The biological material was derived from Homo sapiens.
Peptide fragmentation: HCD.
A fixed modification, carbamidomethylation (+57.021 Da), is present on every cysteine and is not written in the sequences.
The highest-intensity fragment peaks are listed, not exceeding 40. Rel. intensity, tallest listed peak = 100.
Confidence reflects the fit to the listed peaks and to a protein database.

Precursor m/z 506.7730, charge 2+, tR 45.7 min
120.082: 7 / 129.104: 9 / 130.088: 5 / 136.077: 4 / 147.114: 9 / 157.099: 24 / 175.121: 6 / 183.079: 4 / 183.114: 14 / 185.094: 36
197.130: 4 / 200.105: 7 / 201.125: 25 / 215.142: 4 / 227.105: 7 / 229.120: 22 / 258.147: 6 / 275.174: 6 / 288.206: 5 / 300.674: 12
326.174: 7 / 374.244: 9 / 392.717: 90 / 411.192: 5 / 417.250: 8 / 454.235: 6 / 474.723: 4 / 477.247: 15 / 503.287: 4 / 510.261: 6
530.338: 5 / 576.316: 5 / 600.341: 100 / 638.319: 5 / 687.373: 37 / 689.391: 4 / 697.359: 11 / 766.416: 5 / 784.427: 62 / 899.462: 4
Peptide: LDPSPEVQK
Assignment confidence: 99%
PTMs: none; Theoretical neutral mass: 1011.5237 Da; Mass error: +7.7 ppm; Cleavages seen: 8 of 8; Species: Homo sapiens; Measured neutral mass: 1011.531 Da; Order not fixed by the main ion series: none
Peaks accounted for:
120.082: 7 = n/a / 129.104: 9 = y1-H2O+ / 130.088: 5 = y1-NH3+ / 136.077: 4 = n/a / 147.114: 9 = y1+ / 157.099: 24 = internal PS-CO / 175.121: 6 = n/a / 183.079: 4 = n/a / 183.114: 14 = n/a / 185.094: 36 = internal PS
197.130: 4 = n/a / 200.105: 7 = n/a / 201.125: 25 = a2+ / 215.142: 4 = n/a / 227.105: 7 = internal PE / 229.120: 22 = b2+ / 258.147: 6 = y2-NH3+ / 275.174: 6 = y2+ / 288.206: 5 = n/a / 300.674: 12 = y5++
326.174: 7 = b3+ / 374.244: 9 = y3+ / 392.717: 90 = y7++ / 411.192: 5 = internal PSPE / 417.250: 8 = n/a / 454.235: 6 = internal PEVQ / 474.723: 4 = n/a / 477.247: 15 = n/a / 503.287: 4 = y4+ / 510.261: 6 = b5+
530.338: 5 = n/a / 576.316: 5 = n/a / 600.341: 100 = y5+ / 638.319: 5 = internal PSPEVQ / 687.373: 37 = y6+ / 689.391: 4 = n/a / 697.359: 11 = n/a / 766.416: 5 = y7-H2O+ / 784.427: 62 = y7+ / 899.462: 4 = y8+